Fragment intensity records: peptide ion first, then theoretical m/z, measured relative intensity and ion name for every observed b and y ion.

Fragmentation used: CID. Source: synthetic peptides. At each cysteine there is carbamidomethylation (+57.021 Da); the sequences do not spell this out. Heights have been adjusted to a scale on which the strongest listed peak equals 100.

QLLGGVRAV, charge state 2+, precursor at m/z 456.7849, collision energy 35
{189.123, 11%} y2; {242.150, 27%} b2; {279.672, 1%} y6++; {336.214, 85%} y7++; {345.224, 83%} y3; {355.234, 82%} b3
{362.727, 2%} b7++; {392.756, 1%} y8++; {398.245, 33%} b8++; {412.255, 4%} b4; {444.293, 19%} y4; {469.277, 1%} b5
{501.314, 34%} y5; {558.336, 100%} y6; {568.345, 4%} b6; {671.420, 45%} y7; {724.446, 2%} b7; {784.504, 1%} y8
{795.484, 62%} b8

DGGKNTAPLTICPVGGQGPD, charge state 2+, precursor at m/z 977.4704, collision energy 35
{288.119, 1%} y3; {358.172, 1%} b4; {416.178, 1%} y4; {472.215, 3%} b5; {473.199, 1%} y5; {478.246, 1%} b10++
{530.221, 8%} y6; {573.263, 4%} b6; {629.289, 1%} y7; {644.300, 44%} b7; {663.330, 1%} b13++; {712.864, 1%} b14++
{726.342, 29%} y8; {741.353, 1%} b8; {741.375, 1%} b15++; {833.914, 3%} b17++; {854.437, 20%} b9; {862.425, 3%} b18++
{862.935, 3%} y17++; {886.372, 77%} y9; {891.446, 3%} y18++; {910.952, 2%} b19++; {919.957, 3%} y19++; {955.484, 6%} b10
{999.456, 7%} y10; {1068.568, 54%} b11; {1100.504, 23%} y11; {1213.588, 1%} y12; {1228.599, 21%} b12; {1310.641, 100%} y13
{1325.652, 1%} b13; {1381.678, 8%} y14; {1424.720, 13%} b14; {1481.742, 3%} b15; {1482.726, 3%} y15; {1538.763, 1%} b16
{1596.769, 1%} y16; {1666.822, 3%} b17; {1723.843, 2%} b18; {1724.864, 1%} y17; {1838.906, 1%} y19

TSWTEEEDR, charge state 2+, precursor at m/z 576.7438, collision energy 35
{175.119, 1%} y1; {189.087, 7%} b2; {290.146, 7%} y2; {339.140, 1%} y5++; {375.166, 4%} b3; {389.664, 1%} y6++
{419.188, 9%} y3; {476.214, 8%} b4; {482.704, 100%} y7++; {526.220, 5%} y8++; {548.231, 23%} y4; {605.257, 4%} b5
{677.274, 35%} y5; {734.299, 3%} b6; {778.321, 68%} y6; {863.342, 2%} b7; {964.401, 52%} y7; {978.369, 3%} b8
{1051.433, 2%} y8

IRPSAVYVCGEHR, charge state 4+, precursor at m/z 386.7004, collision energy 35
{156.593, 1%} y2++; {166.752, 1%} y4+++; {175.119, 3%} y1; {184.126, 1%} b3++; {220.096, 1%} y5+++; {221.114, 1%} y3++
{249.625, 1%} y4++; {253.119, 3%} y6+++; {263.161, 9%} b5++; {270.192, 1%} b2; {307.473, 34%} y7+++; {312.178, 2%} y2
{312.695, 37%} b6++; {329.640, 9%} y5++; {340.496, 28%} y8+++; {364.175, 1%} y9+++; {367.245, 1%} b3; {379.174, 24%} y6++
{394.227, 5%} b7++; {425.536, 5%} y11+++; {441.220, 1%} y3; {443.761, 3%} b8++; {454.277, 2%} b4; {457.228, 1%} b12+++
{460.706, 100%} y7++; {477.570, 4%} y12+++; {498.242, 2%} y4; {510.240, 13%} y8++; {523.776, 1%} b9++; {525.314, 38%} b5
{545.759, 1%} y9++; {552.287, 1%} b10++; {589.275, 1%} y10++; {616.808, 1%} b11++; {624.383, 12%} b6; {637.801, 1%} y11++
{658.273, 2%} y5; {685.338, 1%} b12++; {757.341, 1%} y6; {787.446, 1%} b7; {886.515, 1%} b8

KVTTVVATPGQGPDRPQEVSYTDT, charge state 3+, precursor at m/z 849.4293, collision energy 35
{329.218, 1%} b3; {336.140, 4%} y3; {350.224, 1%} b7++; {400.747, 1%} b8++; {430.266, 1%} b4; {449.274, 1%} b9++
{499.203, 4%} y4; {529.334, 3%} b5; {541.814, 1%} b11++; {570.325, 3%} b12++; {586.235, 7%} y5; {628.403, 5%} b6
{655.797, 1%} y11++; {676.364, 3%} b14++; {685.304, 8%} y6; {699.440, 5%} b7; {704.323, 4%} y12++; {754.415, 11%} b15++
{796.863, 5%} y14++; {800.488, 16%} b8; {802.941, 5%} b16++; {814.346, 13%} y7; {825.374, 6%} y15++; {866.971, 8%} b17++
{873.900, 18%} y16++; {897.540, 1%} b9; {931.492, 25%} b18++; {942.405, 2%} y8; {954.562, 2%} b10; {959.943, 7%} y18++
{981.026, 45%} b19++; {1009.477, 10%} y19++; {1024.542, 21%} b20++; {1039.458, 3%} y9; {1082.620, 4%} b11; {1106.074, 100%} b21++
{1109.535, 2%} y21++; {1139.642, 4%} b12; {1156.598, 25%} b22++; {1160.059, 4%} y22++; {1195.559, 1%} y10; {1209.593, 5%} y23++
{1214.111, 4%} b23++; {1236.695, 1%} b13; {1310.586, 1%} y11; {1351.722, 1%} b14; {1407.639, 1%} y12; {1464.660, 1%} y13
{1649.740, 1%} y15; {1746.793, 1%} y16

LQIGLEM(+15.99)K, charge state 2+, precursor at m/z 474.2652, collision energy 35
{147.113, 1%} y1; {242.150, 52%} b2; {268.641, 1%} y4++; {294.148, 4%} y2; {297.152, 1%} y5++; {355.234, 12%} b3
{412.255, 2%} b4; {417.723, 7%} y7++; {423.191, 5%} y3; {525.340, 3%} b5; {536.275, 4%} y4; {593.296, 49%} y5
{654.382, 25%} b6; {706.380, 100%} y6; {801.417, 2%} b7; {834.439, 2%} y7

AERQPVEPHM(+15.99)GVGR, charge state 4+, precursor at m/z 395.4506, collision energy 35
{116.574, 1%} y2++; {166.108, 2%} y3++; {175.119, 8%} y1; {179.098, 1%} b3++; {194.619, 1%} y4++; {201.087, 8%} b2
{224.780, 1%} y6+++; {232.140, 3%} y2; {243.127, 7%} b4++; {257.131, 3%} y7+++; {268.136, 4%} y5++; {291.653, 18%} b5++
{300.145, 2%} y8+++; {331.209, 2%} y3; {333.168, 2%} y9+++; {336.666, 29%} y6++; {341.188, 57%} b6++; {348.846, 2%} b9+++
{357.188, 4%} b3; {365.519, 48%} y10+++; {385.192, 100%} y7++; {388.230, 6%} y4; {397.857, 1%} b10+++; {416.865, 2%} b11+++
{449.714, 51%} y8++; {449.887, 51%} b12+++; {454.235, 1%} b8++; {460.238, 50%} y12+++; {468.894, 3%} b13+++; {485.247, 24%} b4
{499.248, 14%} y9++; {503.253, 18%} y13+++; {522.765, 4%} b9++; {535.266, 4%} y5; {547.774, 22%} y10++; {596.282, 3%} b10++
{611.803, 7%} y11++; {624.793, 1%} b11++; {672.325, 1%} y6; {674.327, 1%} b12++; {681.368, 2%} b6; {769.377, 1%} y7
{810.410, 1%} b7; {898.420, 1%} y8